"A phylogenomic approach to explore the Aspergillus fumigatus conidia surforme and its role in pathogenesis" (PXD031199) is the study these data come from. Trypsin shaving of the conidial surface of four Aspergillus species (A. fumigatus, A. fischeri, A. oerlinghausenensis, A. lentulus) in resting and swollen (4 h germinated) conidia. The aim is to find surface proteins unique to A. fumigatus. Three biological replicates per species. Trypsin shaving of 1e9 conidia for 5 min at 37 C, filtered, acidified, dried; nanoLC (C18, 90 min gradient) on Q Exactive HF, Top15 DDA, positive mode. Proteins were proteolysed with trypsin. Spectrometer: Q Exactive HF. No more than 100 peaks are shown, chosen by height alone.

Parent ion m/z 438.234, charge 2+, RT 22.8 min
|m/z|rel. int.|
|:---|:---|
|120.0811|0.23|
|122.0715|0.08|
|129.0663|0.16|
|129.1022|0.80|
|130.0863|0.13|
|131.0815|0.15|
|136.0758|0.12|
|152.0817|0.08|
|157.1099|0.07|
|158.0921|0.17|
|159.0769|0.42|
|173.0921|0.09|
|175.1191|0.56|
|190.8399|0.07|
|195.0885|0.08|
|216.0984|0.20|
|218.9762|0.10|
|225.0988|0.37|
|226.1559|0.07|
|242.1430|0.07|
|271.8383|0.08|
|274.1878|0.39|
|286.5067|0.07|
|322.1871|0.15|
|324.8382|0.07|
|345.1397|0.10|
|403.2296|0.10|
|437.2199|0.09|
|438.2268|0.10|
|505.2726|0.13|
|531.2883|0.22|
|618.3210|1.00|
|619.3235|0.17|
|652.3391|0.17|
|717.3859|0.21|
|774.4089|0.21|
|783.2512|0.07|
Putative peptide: TGVSQEVR
How sure: 99%
Alternatives: -
Modified residues: none; Calculated monoisotopic mass: 874.4508 Da; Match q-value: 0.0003; Neutral mass: 874.453 Da; Residues whose order the peaks leave open: none
Fragment matches:
131.0815 → a2
157.1099 → y1-H2O
158.0921 → y1-NH3
159.0769 → b2
175.1191 → y1
216.0984 → internal-SQ
274.1878 → y2
345.1397 → internal-SQE
403.2296 → y3
531.2883 → y4
618.3210 → y5
619.3235 → y5 isotope
717.3859 → y6
774.4089 → y7